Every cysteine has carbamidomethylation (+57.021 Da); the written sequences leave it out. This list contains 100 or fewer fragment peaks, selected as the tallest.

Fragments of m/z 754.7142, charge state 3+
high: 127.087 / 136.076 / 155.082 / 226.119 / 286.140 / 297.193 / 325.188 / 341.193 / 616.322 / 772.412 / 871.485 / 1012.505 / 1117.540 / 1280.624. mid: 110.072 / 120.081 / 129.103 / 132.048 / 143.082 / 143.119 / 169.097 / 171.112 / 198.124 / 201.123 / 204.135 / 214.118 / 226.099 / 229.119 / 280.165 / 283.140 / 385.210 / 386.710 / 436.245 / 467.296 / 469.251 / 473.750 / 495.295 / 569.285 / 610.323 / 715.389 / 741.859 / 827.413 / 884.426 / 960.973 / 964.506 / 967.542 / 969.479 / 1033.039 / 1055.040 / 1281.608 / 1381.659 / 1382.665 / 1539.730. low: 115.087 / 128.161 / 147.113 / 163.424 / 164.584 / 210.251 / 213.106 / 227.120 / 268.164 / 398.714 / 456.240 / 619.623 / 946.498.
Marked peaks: 147.113 y1 | 204.135 y2 | 341.193 y3 | 469.251 y4 | 616.322 y5 | 715.389 y6 | 772.412 y7 | 386.710 y7^2+ | 871.485 y8 | 436.245 y8^2+ | 1281.608 y11 | 1382.665 y12 | 827.413 y15^2+ | 129.103 y1-H2O | 960.973 y18-H2O^2+ | 286.140 internal GID | 110.072 immonium H | 120.081 immonium F | 136.076 immonium Y
Peptide call: (ac)-PAIGIDLGTTYSCVGVFQHGK
ID confidence: 0.99
Formula: C101H156N26O31S
Precursor mass error: +2.5 ppm
Explained intensity: 43%
From protein: Heat shock-related 70 kDa protein 2 (HSPA2, P54652)
Organism: Homo sapiens
Residues the ladder does not order: P1-D6, L7-T9, Y11-C13

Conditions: Sample: Homo sapiens. Fragmentation mode: HCD.